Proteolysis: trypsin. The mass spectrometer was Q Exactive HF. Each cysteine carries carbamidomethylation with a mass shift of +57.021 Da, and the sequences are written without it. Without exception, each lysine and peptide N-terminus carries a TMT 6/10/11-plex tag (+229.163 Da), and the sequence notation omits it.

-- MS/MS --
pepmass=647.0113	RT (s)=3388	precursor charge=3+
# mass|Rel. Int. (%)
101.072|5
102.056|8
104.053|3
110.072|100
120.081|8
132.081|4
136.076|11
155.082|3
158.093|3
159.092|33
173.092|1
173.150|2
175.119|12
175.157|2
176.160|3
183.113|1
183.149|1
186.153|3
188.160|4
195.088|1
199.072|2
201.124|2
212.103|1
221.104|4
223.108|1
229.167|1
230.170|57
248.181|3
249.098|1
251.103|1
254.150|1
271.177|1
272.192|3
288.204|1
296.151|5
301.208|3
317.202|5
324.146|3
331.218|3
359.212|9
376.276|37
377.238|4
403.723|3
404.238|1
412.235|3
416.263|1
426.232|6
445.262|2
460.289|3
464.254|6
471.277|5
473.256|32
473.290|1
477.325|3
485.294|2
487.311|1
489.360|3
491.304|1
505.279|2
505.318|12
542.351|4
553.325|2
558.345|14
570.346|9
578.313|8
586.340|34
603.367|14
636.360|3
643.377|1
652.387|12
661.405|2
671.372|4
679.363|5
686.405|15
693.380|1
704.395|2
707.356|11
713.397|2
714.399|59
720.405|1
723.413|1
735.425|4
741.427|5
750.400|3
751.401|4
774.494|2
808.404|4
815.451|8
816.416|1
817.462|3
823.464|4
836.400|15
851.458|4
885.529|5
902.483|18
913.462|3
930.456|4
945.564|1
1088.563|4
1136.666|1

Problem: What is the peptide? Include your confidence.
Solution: ENLQHWSYFEK - 99%

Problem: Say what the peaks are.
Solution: 101.072 imm(Q), 102.056 imm(E), 110.072 imm(H), 120.081 imm(F), 136.076 imm(Y), 159.092 imm(W), 223.108 internal-SY-CO, 230.170 tag ion, 251.103 internal-SY, 296.151 internal-HW-CO, 324.146 internal-HW, 331.218 a1, 359.212 b1, 376.276 y1, 426.232 b5(2+), 445.262 a2, 473.256 b2, 487.311 y2-H2O, 505.318 y2, 558.345 a3, 586.340 b3, 652.387 y3, 686.405 a4, 714.399 b4, 815.451 y4, 823.464 a5, 851.458 b5, 902.483 y5, 1088.563 y6

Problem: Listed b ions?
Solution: b1, b2, b3, b4 and b5.

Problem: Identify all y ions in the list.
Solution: y1, y2, y3, y4, y5 and y6.

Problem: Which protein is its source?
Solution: ADP-ribosylhydrolase ARH1 (Adprh, P54923), residues 220 to 230.